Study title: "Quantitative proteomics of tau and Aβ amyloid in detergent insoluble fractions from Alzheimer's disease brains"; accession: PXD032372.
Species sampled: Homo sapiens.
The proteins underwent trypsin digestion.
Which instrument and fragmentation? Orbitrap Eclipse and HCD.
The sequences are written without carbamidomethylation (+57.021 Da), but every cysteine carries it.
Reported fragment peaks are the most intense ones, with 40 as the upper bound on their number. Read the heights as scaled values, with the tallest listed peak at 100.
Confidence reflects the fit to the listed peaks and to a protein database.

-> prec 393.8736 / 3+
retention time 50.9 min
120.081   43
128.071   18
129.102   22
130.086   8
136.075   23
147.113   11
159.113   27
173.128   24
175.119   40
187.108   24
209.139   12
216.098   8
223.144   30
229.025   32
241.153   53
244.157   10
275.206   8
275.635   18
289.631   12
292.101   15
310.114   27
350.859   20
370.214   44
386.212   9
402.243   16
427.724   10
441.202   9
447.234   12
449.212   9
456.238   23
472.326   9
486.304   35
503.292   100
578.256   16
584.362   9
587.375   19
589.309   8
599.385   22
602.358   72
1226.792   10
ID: (pyro)-QITDHTVNLR
ID confidence: 90%
Could also be: (pyro)-QITDHVTNLR - 10%
These differ by one swap of neighbours.
Mods: cyclisation to pyroglutamate on the N-terminus
Calculated monoisotopic mass: 1178.6044 Da
Precursor mass error: -4.6 ppm
Explained intensity: 25%
Cleavages seen: 5 of 9
Source protein: Plakophilin-2 (PKP2, Q99959)
Residues: 457-466
Taxon: Homo sapiens
Precursor neutral mass: 1178.599 Da
Identified fragments for the first candidate:
175.119	y1 +R
402.243	y3 +NL
602.358	y5 +TV
370.214	y6^2 +H
427.724	y7^2 +D
441.202	b4
578.256	b5 +H
289.631	b5^2
584.362	y5-H2O